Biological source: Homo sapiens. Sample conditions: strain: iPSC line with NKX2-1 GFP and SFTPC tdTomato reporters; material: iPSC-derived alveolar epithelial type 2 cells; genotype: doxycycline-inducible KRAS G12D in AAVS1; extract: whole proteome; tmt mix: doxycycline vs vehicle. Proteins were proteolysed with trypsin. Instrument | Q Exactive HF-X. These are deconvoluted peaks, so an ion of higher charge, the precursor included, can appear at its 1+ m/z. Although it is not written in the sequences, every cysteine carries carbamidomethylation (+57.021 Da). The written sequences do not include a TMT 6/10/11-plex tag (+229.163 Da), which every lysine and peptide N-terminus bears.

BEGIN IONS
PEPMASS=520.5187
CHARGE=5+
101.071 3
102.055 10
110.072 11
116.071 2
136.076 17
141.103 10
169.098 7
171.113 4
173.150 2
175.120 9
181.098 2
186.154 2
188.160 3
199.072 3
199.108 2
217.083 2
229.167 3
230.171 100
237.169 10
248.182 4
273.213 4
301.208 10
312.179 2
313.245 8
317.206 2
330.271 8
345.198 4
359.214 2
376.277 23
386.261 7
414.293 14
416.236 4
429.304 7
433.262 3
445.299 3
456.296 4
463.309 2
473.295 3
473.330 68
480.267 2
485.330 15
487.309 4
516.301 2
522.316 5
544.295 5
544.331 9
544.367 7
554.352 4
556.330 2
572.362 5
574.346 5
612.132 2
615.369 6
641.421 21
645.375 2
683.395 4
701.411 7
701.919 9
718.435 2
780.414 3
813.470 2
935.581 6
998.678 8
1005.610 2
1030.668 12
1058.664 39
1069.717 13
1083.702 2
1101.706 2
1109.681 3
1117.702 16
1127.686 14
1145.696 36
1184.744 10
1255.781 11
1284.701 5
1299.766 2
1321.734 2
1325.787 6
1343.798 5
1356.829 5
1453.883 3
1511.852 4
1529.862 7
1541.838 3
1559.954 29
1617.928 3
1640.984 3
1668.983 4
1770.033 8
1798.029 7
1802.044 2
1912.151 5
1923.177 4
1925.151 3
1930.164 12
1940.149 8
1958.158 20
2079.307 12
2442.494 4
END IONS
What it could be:
1. ALASEKSPTADAKPAPK (near certain)
Calculated mass: 2597.5564 Da
Share of listed intensity explained: 71%
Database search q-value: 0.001
Species: Homo sapiens
Precursor neutral mass: 2597.557 Da
Stretches of unproven order: none
Explained peaks: {"102.055": "immonium E", "141.103": "int. PA-CO", "169.098": "int. PA", "171.113": "int. PT-CO", "181.098": "int. PT-H2O", "199.072": "int. SE-H2O", "199.108": "int. PT", "217.083": "int. SE", "230.171": "cleaved tag", "237.169": "y2²⁺", "273.213": "a1", "301.208": "b1", "376.277": "y1", "414.293": "b2", "429.304": "int. AK", "445.299": "int. KS", "473.330": "y2", "485.330": "b3", "487.309": "int. EK", "544.331": "int. DAK", "544.367": "y3", "554.352": "b4-H2O", "556.330": "int. SEK-H2O", "572.362": "b4", "574.346": "int. SEK", "615.369": "int. ADAK", "641.421": "y4", "645.375": "int. ASEK", "683.395": "b5-H2O", "701.411": "b5", "718.435": "y10-H2O²⁺", "813.470": "int. PTADAK", "998.678": "y5", "1030.668": "a6", "1058.664": "b6", "1069.717": "y6", "1117.702": "a7", "1127.686": "b7-H2O", "1145.696": "b7", "1184.744": "y7", "1255.781": "y8", "1325.787": "b9-H2O", "1343.798": "b9", "1356.829": "y9", "1453.883": "y10", "1511.852": "b11-H2O", "1529.862": "b11", "1930.164": "a13", "1940.149": "b13-H2O", "1958.158": "b13"}